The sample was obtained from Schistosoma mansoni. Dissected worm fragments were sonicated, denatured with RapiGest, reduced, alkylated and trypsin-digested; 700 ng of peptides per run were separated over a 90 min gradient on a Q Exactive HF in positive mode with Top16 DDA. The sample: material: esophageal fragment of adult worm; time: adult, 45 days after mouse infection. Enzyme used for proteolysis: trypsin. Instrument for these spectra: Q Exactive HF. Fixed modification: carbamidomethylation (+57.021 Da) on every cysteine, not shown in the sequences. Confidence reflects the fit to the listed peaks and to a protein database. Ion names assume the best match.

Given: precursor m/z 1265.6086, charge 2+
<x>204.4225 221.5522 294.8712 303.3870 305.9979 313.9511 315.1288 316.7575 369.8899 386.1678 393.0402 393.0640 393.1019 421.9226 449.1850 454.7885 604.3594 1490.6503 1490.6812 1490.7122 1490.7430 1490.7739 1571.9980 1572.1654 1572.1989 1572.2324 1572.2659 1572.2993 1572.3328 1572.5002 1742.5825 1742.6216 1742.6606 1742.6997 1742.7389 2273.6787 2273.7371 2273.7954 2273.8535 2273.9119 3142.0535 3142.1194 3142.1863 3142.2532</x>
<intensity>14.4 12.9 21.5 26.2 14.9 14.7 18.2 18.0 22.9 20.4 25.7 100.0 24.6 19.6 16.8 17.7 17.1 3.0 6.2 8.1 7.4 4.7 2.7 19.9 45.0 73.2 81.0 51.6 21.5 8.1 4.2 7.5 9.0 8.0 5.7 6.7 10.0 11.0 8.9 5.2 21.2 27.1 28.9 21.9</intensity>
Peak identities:
* 315.13 = b3
* 386.17 = b4
* 604.36 = y6
Call: ADQAIGVYIDDFINCGSSSVAISK (about even, 60%)